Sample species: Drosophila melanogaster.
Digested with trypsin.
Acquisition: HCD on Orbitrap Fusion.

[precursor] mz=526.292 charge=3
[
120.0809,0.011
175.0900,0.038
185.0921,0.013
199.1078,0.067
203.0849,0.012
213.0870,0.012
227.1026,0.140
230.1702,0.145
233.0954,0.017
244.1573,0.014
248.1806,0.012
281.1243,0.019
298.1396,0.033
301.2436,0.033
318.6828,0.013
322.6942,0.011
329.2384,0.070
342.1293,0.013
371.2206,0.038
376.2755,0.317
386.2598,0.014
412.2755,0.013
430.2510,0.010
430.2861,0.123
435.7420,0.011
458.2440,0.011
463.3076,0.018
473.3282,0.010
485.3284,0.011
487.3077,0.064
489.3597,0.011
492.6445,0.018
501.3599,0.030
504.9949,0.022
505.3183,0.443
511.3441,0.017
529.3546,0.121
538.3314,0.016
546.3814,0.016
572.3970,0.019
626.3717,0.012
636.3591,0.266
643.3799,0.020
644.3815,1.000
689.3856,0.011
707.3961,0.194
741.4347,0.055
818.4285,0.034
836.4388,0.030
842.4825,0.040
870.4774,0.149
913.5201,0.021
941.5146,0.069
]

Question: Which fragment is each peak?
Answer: y1 +K(+229.16) at 376.2755; y2 +E at 505.3183; y3 +M at 636.3591; y3^2+ at 318.6828; y4 +A at 707.3961; y5 +E at 836.4388; b1 +(+229.16)-V at 329.2384; b2 +T at 430.2861; b3 +V at 529.3546; b4 +D at 644.3815; b5 +P at 741.4347; b6 +E at 870.4774; b7 +A at 941.5146; y2-18 at 487.3077; y2-18^2+ at 244.1573; y4-18 at 689.3856; y5-18 at 818.4285; y6-18^2+ at 458.2440; b2-18 at 412.2755; b3-18 at 511.3441; b4-18 at 626.3717; a1 at 301.2436; a3 at 501.3599; a6 at 842.4825; a7 at 913.5201; int AM-28 at 175.0900; int DP-28 at 185.0921; int PE-28 at 199.1078; int AM at 203.0849; int DP at 213.0870; int PE at 227.1026; int PEA at 298.1396; int DPE at 342.1293; cleaved tag at 230.1702

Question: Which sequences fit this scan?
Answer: (+229.16)-VTVDPEAMEK(+229.16) - very high

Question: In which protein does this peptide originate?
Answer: Vesicle-fusing ATPase 1 (comt, P46461), residues 463 to 472.